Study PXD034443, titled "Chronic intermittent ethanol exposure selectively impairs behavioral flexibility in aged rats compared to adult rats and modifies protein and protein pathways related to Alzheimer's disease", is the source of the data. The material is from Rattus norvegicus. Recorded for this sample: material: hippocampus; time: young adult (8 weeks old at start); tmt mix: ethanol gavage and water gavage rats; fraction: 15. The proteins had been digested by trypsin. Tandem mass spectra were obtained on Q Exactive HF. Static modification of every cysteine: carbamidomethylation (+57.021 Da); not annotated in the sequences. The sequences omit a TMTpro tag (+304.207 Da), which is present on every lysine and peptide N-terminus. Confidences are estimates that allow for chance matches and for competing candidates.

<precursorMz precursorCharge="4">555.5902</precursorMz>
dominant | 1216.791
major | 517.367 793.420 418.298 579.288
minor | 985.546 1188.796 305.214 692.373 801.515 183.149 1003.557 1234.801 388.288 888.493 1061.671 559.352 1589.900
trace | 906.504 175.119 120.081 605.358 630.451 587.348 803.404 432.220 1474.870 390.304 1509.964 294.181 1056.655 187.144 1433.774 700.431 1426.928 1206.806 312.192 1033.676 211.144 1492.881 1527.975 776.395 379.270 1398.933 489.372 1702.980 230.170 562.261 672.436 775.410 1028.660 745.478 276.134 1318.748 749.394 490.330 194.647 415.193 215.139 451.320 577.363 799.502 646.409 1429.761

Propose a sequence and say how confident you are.
1. LVIN[Ammonia-loss]GKPITIFQER (90%)

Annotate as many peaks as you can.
{"imm. F": 120.081, "y1": 175.119, "int. PI-CO": 183.149, "int. IT-CO": 187.144, "int. PI": 211.144, "int. IT": 215.139, "int. FQ": 276.134, "int. PIT-H2O": 294.181, "whole tag": 305.214, "int. PIT": 312.192, "a1": 390.304, "y3-NH3": 415.193, "b1": 418.298, "y3": 432.220, "a2": 489.372, "int. GK": 490.330, "b2": 517.367, "y4-NH3": 562.261, "y4": 579.288, "int. N[Ammonia-loss]GK": 587.348, "b3": 630.451, "y5": 692.373, "int. IN[Ammonia-loss]GK": 700.431, "y6-H2O": 775.410, "y6-NH3": 776.395, "y6": 793.420, "y7-H2O": 888.493, "y7": 906.504, "y8-H2O": 985.546, "y8": 1003.557, "a6": 1188.796, "b6": 1216.791, "a8": 1398.933, "b8": 1426.928, "y10-H2O": 1474.870, "y10": 1492.881, "b9-H2O": 1509.964, "b9": 1527.975, "y11": 1589.900, "y12": 1702.980}

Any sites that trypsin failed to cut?
No missed cleavages.

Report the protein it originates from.
Glyceraldehyde-3-phosphate dehydrogenase (Gapdh, P04797), residues 65 to 78 (not unique: other genes encoding it, 3).

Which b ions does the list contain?
b1, b2, b3, b6, b8 and b9.

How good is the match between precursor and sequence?
Referenced to the computed m/z of 555.5906, the error is -0.8 ppm.